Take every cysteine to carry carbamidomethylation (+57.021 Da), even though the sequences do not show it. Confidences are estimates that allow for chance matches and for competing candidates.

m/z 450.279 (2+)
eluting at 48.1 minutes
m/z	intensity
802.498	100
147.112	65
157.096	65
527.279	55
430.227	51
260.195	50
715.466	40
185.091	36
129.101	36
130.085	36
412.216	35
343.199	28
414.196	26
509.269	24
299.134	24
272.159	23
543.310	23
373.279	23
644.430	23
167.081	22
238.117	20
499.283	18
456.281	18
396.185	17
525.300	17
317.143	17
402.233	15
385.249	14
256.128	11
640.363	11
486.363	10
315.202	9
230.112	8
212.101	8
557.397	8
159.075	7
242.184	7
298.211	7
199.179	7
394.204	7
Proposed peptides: {"PSASALIIK": 0.99}
PTMs: none
Monoisotopic mass: 898.5488 Da
Intensity explained: 76%
Bond coverage: 8 of 8
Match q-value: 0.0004
From protein: Large ribosomal subunit protein uL11 (RPL12, P30050)
Residues: 75-83
Observed mass: 898.543 Da
Interpreted peaks: 129.10: y(1)-H2O | 130.09: y(1)-NH3 | 147.11: y(1) | 157.10: a(2) | 159.08: internal-SA | 167.08: b(2)-H2O | 185.09: b(2) | 212.10: internal-ASA-H2O | 230.11: internal-ASA | 238.12: b(3)-H2O | 242.18: y(2)-H2O | 256.13: b(3) | 260.20: y(2) | 272.16: internal-SAL | 298.21: internal-ALI | 317.14: internal-SASA | 373.28: y(3) | 396.19: b(5)-H2O | 414.20: b(5) | 486.36: y(4) | 499.28: a(6) | 509.27: b(6)-H2O | 527.28: b(6) | 557.40: y(5) | 640.36: b(7) | 644.43: y(6) | 715.47: y(7) | 802.50: y(8)

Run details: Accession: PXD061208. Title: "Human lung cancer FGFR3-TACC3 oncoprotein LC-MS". This one is from Homo sapiens. Experimental condition: strain: A549; material: cell lysate immunoprecipitate; extract: anti-FLAG immunoprecipitation. Proteins were digested with trypsin. Spectra from Orbitrap Exploris 480, fragmentation method HCD.